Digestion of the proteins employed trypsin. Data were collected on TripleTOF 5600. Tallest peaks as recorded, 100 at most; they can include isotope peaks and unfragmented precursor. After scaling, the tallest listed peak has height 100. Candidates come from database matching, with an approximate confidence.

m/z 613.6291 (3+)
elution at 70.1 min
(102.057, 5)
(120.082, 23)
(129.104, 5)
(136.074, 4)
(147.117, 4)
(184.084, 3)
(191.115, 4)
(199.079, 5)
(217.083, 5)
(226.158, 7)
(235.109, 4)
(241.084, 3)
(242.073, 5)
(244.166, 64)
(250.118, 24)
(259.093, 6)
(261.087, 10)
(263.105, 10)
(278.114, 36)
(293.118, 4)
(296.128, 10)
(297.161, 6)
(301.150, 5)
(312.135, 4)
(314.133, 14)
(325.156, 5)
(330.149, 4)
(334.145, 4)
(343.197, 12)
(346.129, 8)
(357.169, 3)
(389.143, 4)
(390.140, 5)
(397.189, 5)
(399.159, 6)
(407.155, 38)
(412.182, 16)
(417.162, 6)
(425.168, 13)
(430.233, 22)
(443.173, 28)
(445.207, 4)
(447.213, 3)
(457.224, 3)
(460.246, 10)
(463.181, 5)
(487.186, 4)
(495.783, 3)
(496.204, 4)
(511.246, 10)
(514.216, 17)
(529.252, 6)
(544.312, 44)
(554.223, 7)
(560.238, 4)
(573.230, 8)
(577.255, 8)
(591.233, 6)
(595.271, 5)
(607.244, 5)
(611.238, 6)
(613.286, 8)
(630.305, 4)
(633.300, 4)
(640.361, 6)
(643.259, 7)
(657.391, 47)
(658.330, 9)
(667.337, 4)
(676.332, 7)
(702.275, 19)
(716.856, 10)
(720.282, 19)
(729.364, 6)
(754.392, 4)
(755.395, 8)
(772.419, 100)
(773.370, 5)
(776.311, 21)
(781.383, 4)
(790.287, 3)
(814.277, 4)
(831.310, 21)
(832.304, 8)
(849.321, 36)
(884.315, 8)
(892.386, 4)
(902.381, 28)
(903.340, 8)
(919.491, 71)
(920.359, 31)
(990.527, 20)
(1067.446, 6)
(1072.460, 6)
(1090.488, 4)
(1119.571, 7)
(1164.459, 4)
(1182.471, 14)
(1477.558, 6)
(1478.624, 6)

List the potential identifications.
NYEPSEEAFDINSVPK
Confidence: high, 99%

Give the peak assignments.
120.082 -> imm. F; 129.104 -> y1-H2O; 136.074 -> imm. Y; 217.083 -> int(SE); 235.109 -> int(FD-CO); 241.084 -> int(EE-H2O); 244.166 -> y2; 250.118 -> a2; 259.093 -> int(EE); 261.087 -> b2-NH3; 263.105 -> int(FD); 278.114 -> b2; 301.150 -> int(NSV); 314.133 -> int(EPS); 389.143 -> b3-H2O; 407.155 -> b3; 417.162 -> int(SEEA); 460.246 -> y8 2+; 463.181 -> int(EAFD); 487.186 -> b4-NH3; 514.216 -> int(PSEEA); 544.312 -> y5; 573.230 -> b5-H2O; 591.233 -> b5; 640.361 -> y6-NH3; 657.391 -> y6; 702.275 -> b6-H2O; 716.856 -> y13 2+; 720.282 -> b6; 755.395 -> y7-NH3; 772.419 -> y7; 781.383 -> y14 2+; 831.310 -> b7-H2O; 849.321 -> b7; 903.340 -> b8-NH3; 919.491 -> y8; 920.359 -> b8; 990.527 -> y9; 1067.446 -> b9; 1119.571 -> y10; 1164.459 -> b10-H2O; 1182.471 -> b10; 1478.624 -> b13-H2O

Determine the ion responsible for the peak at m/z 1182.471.
mz=1182.471; ion=b10; description=the first 10 residues (NYEPSEEAFD), charge 1+

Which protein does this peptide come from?
Coatomer subunit gamma (At4g34450, Q0WW26), residues 573 to 588.

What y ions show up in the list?
y2, y5, y6, y7, y8, y9, y10, y13 and y14.

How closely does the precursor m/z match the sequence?
Calc. m/z 613.6196, error +15.5 ppm.